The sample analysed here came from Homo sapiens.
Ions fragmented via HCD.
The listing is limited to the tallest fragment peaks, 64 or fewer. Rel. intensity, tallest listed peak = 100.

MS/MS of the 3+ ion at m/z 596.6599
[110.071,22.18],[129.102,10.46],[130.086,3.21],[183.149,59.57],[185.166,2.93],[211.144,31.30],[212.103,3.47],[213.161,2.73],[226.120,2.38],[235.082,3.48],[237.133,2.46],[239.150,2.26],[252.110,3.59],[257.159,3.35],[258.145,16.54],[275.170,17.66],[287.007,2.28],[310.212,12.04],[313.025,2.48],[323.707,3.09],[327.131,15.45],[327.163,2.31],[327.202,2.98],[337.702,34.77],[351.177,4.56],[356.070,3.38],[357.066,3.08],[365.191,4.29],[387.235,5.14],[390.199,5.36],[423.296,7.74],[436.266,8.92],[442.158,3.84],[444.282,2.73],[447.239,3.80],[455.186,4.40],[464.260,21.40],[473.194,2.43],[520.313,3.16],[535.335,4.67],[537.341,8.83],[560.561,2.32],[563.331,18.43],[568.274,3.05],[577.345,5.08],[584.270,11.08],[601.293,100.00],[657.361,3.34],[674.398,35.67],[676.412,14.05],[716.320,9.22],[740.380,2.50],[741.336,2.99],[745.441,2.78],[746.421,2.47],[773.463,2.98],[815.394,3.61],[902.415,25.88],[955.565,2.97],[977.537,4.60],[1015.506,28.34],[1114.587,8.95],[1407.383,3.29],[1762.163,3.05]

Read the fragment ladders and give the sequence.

Precursor m/z = 596.6599, charge = 3+, neutral mass = 1786.958 Da.

y series | from C-terminus | start H2O + H+ (19.018):
y2 275.170: +256.152 = a mass that would fit K + Q
y3 390.199: +115.029 = D
y5 601.293: +211.094 = a mass that would fit N + P
y6 716.320: +115.027 = D
y7 815.394: +99.074 = V
y8 902.415: +87.021 = S
y9 1015.506: +113.091 = L/I
y10 1114.587: +99.081 = V
Remainder from the last y ion to MH+: 673.38 = a gap (residues unknown)

b-ion ladder, read starting at the N-terminus, from a single proton (1.007):
b2 211.144: +210.137 = a mass that would fit L/I + P
b3 310.212: +99.068 = V
b4 423.296: +113.084 = L/I
b5 537.341: +114.045 = N
b6 674.398: +137.057 = H
b7 773.463: +99.065 = V

So far the sequence reads [gap 210.137]VLNHVLSVD[gap 211.094]D[gap 256.152], with masses in place of the unread parts. Each L may be isoleucine.

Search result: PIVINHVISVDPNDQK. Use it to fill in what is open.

PI accounts for the 210.137 gap (calc. 210.137).
PN accounts for the 211.094 gap (calc. 211.096).
QK accounts for the 256.152 gap (calc. 256.154).
Its calculated mass is 1786.958 Da, and the precursor gives 1786.958.

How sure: 0.99
Fragment matches: 110.071 is immonium H, 129.102 is y1-H2O, 130.086 is y1-NH3, 183.149 is a2, 185.166 is internal-IV-CO, 211.144 is b2, 212.103 is internal-PN, 213.161 is internal-IV, 237.133 is internal-HV, 252.110 is internal-NH, 257.159 is y2-H2O, 258.145 is y2-NH3, 275.170 is y2, 310.212 is b3, 327.131 is internal-DPN, 327.202 is internal-VIN, 337.702 is b6²⁺, 351.177 is internal-NHV, 365.191 is internal-INH, 387.235 is b7²⁺, 390.199 is y3, 423.296 is b4, 442.158 is internal-DPND, 455.186 is internal-PNDQ, 464.260 is internal-VINH, 520.313 is b5-NH3, 537.341 is b5, 584.270 is y5-NH3, 601.293 is y5, 657.361 is b6-NH3, 674.398 is b6, 716.320 is y6, 773.463 is b7, 815.394 is y7, 902.415 is y8, 955.565 is b9-H2O, 1015.506 is y9, 1114.587 is y10